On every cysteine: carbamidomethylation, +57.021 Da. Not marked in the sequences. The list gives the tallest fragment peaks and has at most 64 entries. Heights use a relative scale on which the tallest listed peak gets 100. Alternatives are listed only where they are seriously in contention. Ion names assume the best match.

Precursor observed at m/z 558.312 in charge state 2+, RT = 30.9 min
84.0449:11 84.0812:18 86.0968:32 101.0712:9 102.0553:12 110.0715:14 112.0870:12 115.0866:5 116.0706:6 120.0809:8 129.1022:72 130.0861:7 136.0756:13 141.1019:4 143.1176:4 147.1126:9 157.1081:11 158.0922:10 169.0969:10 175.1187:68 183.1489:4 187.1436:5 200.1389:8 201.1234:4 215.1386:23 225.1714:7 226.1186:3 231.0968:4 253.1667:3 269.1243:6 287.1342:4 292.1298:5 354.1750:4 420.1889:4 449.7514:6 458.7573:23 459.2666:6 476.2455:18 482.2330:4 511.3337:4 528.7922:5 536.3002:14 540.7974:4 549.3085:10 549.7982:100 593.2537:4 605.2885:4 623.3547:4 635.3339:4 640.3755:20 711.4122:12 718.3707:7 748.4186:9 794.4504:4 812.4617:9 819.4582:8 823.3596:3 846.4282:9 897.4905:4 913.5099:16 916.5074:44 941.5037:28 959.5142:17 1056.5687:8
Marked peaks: 175.1187 = y1 +R, 476.2455 = y4 +ATE, 605.2885 = y5 +E, 718.3707 = y6 +L, 846.4282 = y7 +Q, 959.5142 = y8 +L, 511.3337 = b4, 640.3755 = b5 +E, 711.4122 = b6 +A, 812.4617 = b7 +T, 941.5037 = b8 +E, 157.1081 = y1-18, 158.0922 = y1-17, 287.1342 = y2-17, 253.1667 = b2-17, 623.3547 = b5-17, 794.4504 = b7-18, 913.5099 = a8, 549.3085 = precursor-18(2+), 549.7982 = precursor-17(2+), 231.0968 = int. TE, 84.0449 = immonium E-18, 86.0968 = immonium L/I, 101.0712 = immonium Q, 102.0553 = immonium E, 112.0870 = immonium R-17
Putative peptide: RLQLEATER [firm]
Elemental formula: C46H82N16O16; Theoretical neutral mass: 1114.6095 Da; Cleavages seen: 8 of 8; Source protein: Plectin (PLEC, Q15149); Taxon: Homo sapiens; Measured neutral mass: 1114.609 Da

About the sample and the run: The sample was sourced from Homo sapiens. The sample: material: healthy skin; clinical group: healthy volunteer. The digesting enzyme was trypsin. Tandem mass spectra were obtained on Q Exactive by means of HCD fragmentation.